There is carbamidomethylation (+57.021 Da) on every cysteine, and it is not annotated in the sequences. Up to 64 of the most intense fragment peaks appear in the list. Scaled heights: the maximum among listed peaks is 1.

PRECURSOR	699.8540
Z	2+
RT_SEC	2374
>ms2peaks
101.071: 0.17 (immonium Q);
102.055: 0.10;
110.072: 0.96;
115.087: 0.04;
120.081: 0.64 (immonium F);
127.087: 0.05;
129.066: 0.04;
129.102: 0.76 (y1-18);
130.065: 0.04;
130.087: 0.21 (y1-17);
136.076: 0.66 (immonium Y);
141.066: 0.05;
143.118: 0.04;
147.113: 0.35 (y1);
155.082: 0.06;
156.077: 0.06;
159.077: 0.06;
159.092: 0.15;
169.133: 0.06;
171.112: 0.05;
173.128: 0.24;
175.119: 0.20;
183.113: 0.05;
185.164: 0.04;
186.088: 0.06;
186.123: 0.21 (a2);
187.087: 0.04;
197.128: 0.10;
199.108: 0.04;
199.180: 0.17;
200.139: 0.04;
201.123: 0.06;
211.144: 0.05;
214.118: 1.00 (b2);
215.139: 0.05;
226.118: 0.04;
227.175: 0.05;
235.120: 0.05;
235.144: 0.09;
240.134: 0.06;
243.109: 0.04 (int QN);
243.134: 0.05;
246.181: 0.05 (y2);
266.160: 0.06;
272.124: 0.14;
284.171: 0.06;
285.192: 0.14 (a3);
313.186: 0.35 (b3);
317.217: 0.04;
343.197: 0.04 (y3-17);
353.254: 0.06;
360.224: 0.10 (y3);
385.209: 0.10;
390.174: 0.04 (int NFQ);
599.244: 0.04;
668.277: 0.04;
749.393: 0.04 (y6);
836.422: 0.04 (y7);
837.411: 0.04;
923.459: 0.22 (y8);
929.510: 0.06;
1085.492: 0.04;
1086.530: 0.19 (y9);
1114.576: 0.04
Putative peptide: (carb)-GLVYSSNFQNVK
How sure: confident, 99%
Close rivals: none
Modifications: carbamylation on the N-terminus
Formula: C62H95N17O20
Theoretical neutral mass: 1397.6939 Da
Mass error: -0.3 ppm
Cleavages seen: 8 of 11
Organism: Homo sapiens
Neutral mass: 1397.693 Da

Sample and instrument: Derived from Homo sapiens. Conditions of this sample: material: lung tissue; clinical group: lung squamous cell carcinoma tumor; method: label-free LC-MS/MS, Q Exactive, basic reversed-phase fractionation; fraction: bRPLC fraction 06. The digestion used trypsin. MS2 fragmentation method: HCD.